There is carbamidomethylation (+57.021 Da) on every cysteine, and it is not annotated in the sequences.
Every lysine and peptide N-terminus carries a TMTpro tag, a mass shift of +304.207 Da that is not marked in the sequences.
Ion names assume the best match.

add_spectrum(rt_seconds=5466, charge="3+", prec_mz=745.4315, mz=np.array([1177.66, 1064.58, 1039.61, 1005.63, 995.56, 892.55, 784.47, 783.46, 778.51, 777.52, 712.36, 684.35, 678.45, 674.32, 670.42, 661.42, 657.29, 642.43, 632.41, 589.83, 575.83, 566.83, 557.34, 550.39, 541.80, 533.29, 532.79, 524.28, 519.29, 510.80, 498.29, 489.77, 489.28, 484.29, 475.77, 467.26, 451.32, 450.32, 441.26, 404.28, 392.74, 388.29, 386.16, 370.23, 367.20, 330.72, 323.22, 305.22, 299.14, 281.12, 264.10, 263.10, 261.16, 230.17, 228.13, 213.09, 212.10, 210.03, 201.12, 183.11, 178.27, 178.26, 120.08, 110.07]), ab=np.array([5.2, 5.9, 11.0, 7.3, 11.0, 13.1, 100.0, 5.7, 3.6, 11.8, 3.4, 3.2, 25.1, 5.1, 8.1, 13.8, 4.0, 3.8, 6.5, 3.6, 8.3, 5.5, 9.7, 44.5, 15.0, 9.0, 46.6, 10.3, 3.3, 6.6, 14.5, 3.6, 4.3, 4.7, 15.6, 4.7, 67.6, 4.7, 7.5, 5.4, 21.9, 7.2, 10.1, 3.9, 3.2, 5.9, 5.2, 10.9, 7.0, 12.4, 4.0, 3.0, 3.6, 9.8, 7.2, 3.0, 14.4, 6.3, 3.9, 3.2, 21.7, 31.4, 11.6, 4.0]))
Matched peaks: 451.32 (y1 +K), 550.39 (y2 +V), 678.45 (y3 +Q), 777.52 (y4 +V), 892.55 (y5 +D), 1039.61 (y6 +F), 404.28 (b1 +V), 557.34 (b2 +H[+15.9949]), 670.42 (b3 +I), 784.47 (b4 +N), 392.74 (b4++), 441.26 (b5++ +P), 995.56 (b6 +N), 498.29 (b6++), 541.80 (b7++ +S), 661.42 (y3-NH3), 489.28 (b6-H2O++), 489.77 (b6-NH3++), 1064.58 (b7-H2O), 532.79 (b7-H2O++), 533.29 (b7-NH3++), 1177.66 (b8-H2O), 589.83 (b8-NH3++), 642.43 (a3), 183.11 (internal SL-H2O), 201.12 (internal SL), 212.10 (internal NP), 228.13 (internal IN), 261.16 (internal LF), 263.10 (internal FD), 281.12 (internal PNS-H2O), 299.14 (internal PNS), 674.32 (internal PNSLFD), 110.07 (imm(H)), 120.08 (imm(F)), 305.22 (intact tag)
Assignment: VH[+15.9949]INPNSLFDVQVK
Posterior probability: 90%
Elemental formula: C89[13C]14H166N22[15N]4O28; Cleavages seen: 13 of 13; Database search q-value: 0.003; Precursor neutral mass: 2233.273 Da; Residues the ladder does not order: none

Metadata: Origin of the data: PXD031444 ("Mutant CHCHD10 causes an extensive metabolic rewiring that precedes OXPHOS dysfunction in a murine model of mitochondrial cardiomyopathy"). This sample is of Mus musculus origin. Conditions of this sample: material: heart. Digestion was done with trypsin. Mass spectrometer Orbitrap Fusion Lumos, fragmentation HCD.